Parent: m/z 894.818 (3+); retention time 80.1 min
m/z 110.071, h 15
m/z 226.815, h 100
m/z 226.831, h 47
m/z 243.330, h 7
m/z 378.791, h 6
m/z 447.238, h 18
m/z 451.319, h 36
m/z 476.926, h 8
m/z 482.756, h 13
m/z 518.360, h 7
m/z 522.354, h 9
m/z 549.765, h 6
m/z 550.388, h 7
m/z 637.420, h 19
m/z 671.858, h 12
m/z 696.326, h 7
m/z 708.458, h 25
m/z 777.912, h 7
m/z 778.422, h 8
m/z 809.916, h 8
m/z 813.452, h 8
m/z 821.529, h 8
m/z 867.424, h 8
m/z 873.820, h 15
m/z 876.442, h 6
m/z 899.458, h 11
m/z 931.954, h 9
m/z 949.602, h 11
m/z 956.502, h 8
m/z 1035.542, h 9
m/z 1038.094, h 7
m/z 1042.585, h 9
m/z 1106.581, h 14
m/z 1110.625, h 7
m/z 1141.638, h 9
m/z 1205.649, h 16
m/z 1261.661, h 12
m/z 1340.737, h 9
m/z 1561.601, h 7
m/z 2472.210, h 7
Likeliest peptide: [TMTpro]-SMIEAGAAAVHFEDQLASVK[TMTpro] (confidence 85%)
Bond coverage: 10 of 19
Identified fragments:
m/z 110.071, h 15, ann immonium H
m/z 226.815, h 100, ann ?
m/z 226.831, h 47, ann ?
m/z 243.330, h 7, ann ?
m/z 378.791, h 6, ann ?
m/z 447.238, h 18, ann ?
m/z 451.319, h 36, ann y1
m/z 476.926, h 8, ann ?
m/z 482.756, h 13, ann ?
m/z 518.360, h 7, ann ?
m/z 522.354, h 9, ann ?
m/z 549.765, h 6, ann ?
m/z 550.388, h 7, ann y2
m/z 637.420, h 19, ann y3
m/z 671.858, h 12, ann b11(2+)
m/z 696.326, h 7, ann ?
m/z 708.458, h 25, ann y4
m/z 777.912, h 7, ann ?
m/z 778.422, h 8, ann ?
m/z 809.916, h 8, ann b13(2+)
m/z 813.452, h 8, ann ?
m/z 821.529, h 8, ann ?
m/z 867.424, h 8, ann b14(2+)
m/z 873.820, h 15, ann ?
m/z 876.442, h 6, ann ?
m/z 899.458, h 11, ann ?
m/z 931.954, h 9, ann ?
m/z 949.602, h 11, ann y6
m/z 956.502, h 8, ann ?
m/z 1035.542, h 9, ann b8
m/z 1038.094, h 7, ann ?
m/z 1042.585, h 9, ann ?
m/z 1106.581, h 14, ann b9
m/z 1110.625, h 7, ann ?
m/z 1141.638, h 9, ann ?
m/z 1205.649, h 16, ann b10
m/z 1261.661, h 12, ann ?
m/z 1340.737, h 9, ann y9
m/z 1561.601, h 7, ann ?
m/z 2472.210, h 7, ann ?

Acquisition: The proteins were cleaved with trypsin. Spectrometer: Orbitrap Fusion Lumos.